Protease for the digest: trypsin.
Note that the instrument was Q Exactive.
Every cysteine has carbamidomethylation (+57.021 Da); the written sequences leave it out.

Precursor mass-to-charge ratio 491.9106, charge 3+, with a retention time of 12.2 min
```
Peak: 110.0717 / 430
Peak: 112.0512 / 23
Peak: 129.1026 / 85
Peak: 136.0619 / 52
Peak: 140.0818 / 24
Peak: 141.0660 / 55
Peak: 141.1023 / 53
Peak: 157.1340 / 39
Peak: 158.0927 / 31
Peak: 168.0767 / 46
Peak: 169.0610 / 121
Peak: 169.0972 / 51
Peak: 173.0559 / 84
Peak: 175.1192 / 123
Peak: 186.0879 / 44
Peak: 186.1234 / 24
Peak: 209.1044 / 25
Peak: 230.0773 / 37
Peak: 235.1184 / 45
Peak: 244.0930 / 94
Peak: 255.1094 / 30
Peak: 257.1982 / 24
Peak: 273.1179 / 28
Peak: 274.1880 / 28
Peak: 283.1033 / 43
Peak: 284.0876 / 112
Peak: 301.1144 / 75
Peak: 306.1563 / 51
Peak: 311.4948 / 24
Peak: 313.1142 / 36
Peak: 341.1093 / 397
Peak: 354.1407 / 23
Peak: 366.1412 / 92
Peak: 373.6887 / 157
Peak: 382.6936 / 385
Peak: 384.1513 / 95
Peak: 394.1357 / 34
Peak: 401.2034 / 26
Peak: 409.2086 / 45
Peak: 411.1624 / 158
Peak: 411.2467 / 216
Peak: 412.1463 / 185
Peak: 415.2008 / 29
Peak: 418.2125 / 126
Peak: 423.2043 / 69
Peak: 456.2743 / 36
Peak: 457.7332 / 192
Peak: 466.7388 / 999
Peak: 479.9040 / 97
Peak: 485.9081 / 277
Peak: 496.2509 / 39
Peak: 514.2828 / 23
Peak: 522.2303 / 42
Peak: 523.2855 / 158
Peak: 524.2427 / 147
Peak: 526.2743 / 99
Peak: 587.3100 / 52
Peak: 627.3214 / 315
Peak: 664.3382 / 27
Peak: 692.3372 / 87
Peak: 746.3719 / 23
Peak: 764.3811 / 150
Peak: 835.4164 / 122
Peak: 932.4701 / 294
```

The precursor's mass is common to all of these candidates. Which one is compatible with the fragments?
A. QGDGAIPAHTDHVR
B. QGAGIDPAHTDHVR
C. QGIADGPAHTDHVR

A, that is, QGDGAIPAHTDHVR.

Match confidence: 99%
Fragment ions: imm. H = 110.0717, int(PA-28) = 141.1023, a2 = 158.0927, b2-18 = 168.0767, b2-17 = 169.0610, int(PA) = 169.0972, int(GD) = 173.0559, y1 = 175.1192, b2 = 186.0879, int(AH) = 209.1044, int(GDG) = 230.0773, int(DGA) = 244.0930, a3 = 273.1179, y2 = 274.1880, b3-18 = 283.1033, b3-17 = 284.0876, b3 = 301.1144, int(PAH) = 306.1563, b4-17 = 341.1093, int(HTD) = 354.1407, y6-18^2+ = 373.6887, y6^2+ = 382.6936, y7-18^2+ = 409.2086, b5-18 = 411.1624, y3 = 411.2467, b5-17 = 412.1463, b9-18^2+ = 415.2008, y7^2+ = 418.2125, y8-18^2+ = 457.7332, y8^2+ = 466.7388, parent-18^3+ = 485.9081, int(PAHTD) = 522.2303, y9^2+ = 523.2855, b6-18 = 524.2427, y4 = 526.2743, y11^2+ = 587.3100, y5 = 627.3214, b8-18 = 692.3372, y6-18 = 746.3719, y6 = 764.3811, y7 = 835.4164, y8 = 932.4701